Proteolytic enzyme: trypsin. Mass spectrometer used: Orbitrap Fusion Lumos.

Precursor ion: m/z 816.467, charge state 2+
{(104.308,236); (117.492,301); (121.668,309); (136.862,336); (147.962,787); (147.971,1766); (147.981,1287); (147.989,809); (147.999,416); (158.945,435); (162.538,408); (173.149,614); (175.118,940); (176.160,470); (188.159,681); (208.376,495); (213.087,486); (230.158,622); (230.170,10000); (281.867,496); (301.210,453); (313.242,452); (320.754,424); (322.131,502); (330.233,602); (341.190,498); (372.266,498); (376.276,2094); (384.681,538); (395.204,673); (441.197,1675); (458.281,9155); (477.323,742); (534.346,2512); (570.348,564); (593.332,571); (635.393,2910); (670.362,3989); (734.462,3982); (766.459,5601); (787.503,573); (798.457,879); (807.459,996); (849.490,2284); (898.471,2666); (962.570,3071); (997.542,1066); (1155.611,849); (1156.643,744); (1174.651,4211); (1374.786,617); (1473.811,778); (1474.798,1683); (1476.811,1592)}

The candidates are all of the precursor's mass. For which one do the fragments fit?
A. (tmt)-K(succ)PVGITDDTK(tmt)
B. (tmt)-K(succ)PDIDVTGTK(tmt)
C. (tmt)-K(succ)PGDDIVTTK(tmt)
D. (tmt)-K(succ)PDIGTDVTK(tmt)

Option B.

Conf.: high, 90%
What each peak is:
internal PD	213.087
cleaved tag	230.170
y1	376.276
internal PDID	441.197
b1	458.281
y2	477.323
y3	534.346
y4	635.393
b3	670.362
y5	734.462
p-H2O²⁺	807.459
y6	849.490
b5	898.471
y7	962.570
b6	997.542
b8	1155.611
y9-H2O	1156.643
y9	1174.651